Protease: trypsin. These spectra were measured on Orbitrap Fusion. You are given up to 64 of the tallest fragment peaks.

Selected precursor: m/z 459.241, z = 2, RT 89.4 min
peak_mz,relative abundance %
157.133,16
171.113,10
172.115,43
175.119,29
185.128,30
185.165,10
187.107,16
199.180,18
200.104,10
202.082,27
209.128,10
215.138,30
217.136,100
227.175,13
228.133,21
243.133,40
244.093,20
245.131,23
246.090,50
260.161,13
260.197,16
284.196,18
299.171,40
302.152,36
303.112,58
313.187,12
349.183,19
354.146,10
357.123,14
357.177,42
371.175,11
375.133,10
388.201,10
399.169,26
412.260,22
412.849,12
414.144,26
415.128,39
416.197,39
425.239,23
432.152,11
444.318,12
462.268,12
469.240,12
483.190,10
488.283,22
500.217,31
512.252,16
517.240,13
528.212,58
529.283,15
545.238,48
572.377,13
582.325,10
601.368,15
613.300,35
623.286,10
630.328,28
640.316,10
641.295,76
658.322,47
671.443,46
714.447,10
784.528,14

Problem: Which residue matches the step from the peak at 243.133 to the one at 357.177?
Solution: The distance between the peaks is 114.044, which fits the residue mass of asparagine (N), 114.043.

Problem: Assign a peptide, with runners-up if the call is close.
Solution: LENMGLIAG
Estimated probability: 98%
Other contenders: nothing close

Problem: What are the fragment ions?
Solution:
215.138: a2
243.133: b2
260.161: y3
284.196: internal-GLI
302.152: internal-MGL
303.112: internal-NMG
357.123: internal-ENM-H2O
357.177: b3
375.133: internal-ENM
416.197: internal-NMGL
432.152: internal-ENMG
517.240: a5
528.212: b5-NH3
545.238: b5
630.328: a6
640.316: b6-H2O
641.295: b6-NH3
658.322: b6
Probably co-isolated: MLVQAILK (2+, m/z 458.29): b2 245.131, y2 260.197, y4 444.318, y5 572.377, y6 671.443, y7 784.528